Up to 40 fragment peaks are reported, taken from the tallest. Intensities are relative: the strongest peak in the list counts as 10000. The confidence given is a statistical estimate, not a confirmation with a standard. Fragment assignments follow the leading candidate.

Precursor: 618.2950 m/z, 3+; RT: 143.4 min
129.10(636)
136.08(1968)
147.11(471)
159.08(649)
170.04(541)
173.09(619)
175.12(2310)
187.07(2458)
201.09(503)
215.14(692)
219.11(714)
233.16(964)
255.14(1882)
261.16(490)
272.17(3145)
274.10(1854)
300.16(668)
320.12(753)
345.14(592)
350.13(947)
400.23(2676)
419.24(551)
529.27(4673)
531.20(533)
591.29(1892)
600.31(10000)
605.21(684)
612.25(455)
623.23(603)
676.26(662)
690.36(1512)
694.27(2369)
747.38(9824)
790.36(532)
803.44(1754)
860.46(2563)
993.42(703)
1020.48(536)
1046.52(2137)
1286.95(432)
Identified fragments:
ion	m/z
y(1)	175.12
y(2)	272.17
y(3)	400.23
y(4)	529.27
y(5)	600.31
y(6)	747.38
y(7)	860.46
y(9)	1046.52
b(2)	159.08
b(3)	274.10
b(4)	345.14
b(6)	623.23
b(7)	694.27
b(10)	993.42
y(2)-17	255.14
b(6)-18	605.21
b(7)-18	676.26
internal-AE-28	173.09
internal-DA	187.07
internal-AE	201.09
internal-FA	219.11
internal-LF-28	233.16
internal-LF	261.16
internal-DAI	300.16
internal-DAY	350.13
Y immonium	136.08
Proposed sequence: TGDAYDAIGELFAEQPR
Estimated confidence: 0.99
Mods: none
Formula: C81H121N21O29
Intensity explained: 83%
Cleavages seen: 13 of 16
Species: Mus musculus
Peptide ends: one end was not made by the enzyme
Order not fixed by the main ion series: T1-G2, Y5-D6, G9-E10

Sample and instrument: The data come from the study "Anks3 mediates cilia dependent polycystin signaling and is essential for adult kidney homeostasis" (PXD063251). organism=Mus musculus. Anti-Anks3 immunoprecipitation with Protein G magnetic beads; SDS-PAGE, 75 kDa band excised, in-gel reduction, alkylation and trypsin digestion; nanoACQUITY C18 nanoLC, Orbitrap HCD MS/MS, label-free quantitation, triplicate injections. The sample: strain: Pkd1 flox/flox; Pax8rtTA; TetOCre; material: primary kidney cell culture; extract: anti-Anks3 immunoprecipitate, 75 kDa gel band. The protease here was trypsin. The instrument in this experiment was Q Exactive Plus.